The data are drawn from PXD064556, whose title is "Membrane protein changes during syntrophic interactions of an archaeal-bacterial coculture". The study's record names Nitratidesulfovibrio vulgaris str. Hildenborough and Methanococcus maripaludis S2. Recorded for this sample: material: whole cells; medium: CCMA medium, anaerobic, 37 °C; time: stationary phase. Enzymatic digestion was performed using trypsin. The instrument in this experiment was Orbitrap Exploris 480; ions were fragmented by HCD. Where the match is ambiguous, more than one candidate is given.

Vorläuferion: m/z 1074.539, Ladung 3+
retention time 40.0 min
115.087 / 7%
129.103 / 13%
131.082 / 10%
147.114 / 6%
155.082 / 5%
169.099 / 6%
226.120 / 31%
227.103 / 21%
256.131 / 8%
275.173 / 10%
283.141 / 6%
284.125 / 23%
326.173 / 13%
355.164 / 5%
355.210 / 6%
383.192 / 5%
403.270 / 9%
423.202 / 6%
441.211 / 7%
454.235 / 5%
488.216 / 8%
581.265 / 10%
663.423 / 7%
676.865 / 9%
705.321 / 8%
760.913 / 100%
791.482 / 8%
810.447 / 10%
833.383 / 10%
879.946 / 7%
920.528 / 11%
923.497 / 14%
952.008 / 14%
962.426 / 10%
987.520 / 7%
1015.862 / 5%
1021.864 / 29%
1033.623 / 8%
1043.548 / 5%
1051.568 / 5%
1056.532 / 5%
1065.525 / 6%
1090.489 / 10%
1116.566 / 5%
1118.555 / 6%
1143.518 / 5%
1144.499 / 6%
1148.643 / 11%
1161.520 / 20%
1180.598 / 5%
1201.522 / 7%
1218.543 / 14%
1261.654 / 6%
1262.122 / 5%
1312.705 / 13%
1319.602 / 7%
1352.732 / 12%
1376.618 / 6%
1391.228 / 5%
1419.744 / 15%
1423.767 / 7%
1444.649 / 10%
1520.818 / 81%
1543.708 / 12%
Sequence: SAPQGGTTYQEQAGPEVPAGFDIEQFIKGAK - almost certain
Monoisotopic mass: 3220.5677 Da
Intensity explained: 69%
Backbone bonds with an ion: 19 of 30
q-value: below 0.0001
Protein: Tim44-like domain-containing protein (DVU_2771, Q727T3)
Location: 181-211
Peak labels:
129.103  y1-H2O
131.082  a2
147.114  y1
155.082  int. GP
169.099  int. AP
226.120  int. PQ
227.103  int. PE
256.131  b3
275.173  y3
283.141  int. PQG
284.125  int. GPE
326.173  int. PEV
355.164  int. AGPE
383.192  int. GPEV
403.270  y4
423.202  b5-H2O
441.211  b5
488.216  int. PAGFD
581.265  b7-H2O
663.423  y6
676.865  y12++
760.913  y14++
791.482  y7
810.447  y15++
920.528  y8
923.497  y17++
952.008  y18++
987.520  y19++
1033.623  y9
1051.568  y20++
1148.643  y10
1261.654  y23++
1319.602  b13
1352.732  y12
1376.618  b14
1423.767  y13
1520.818  y14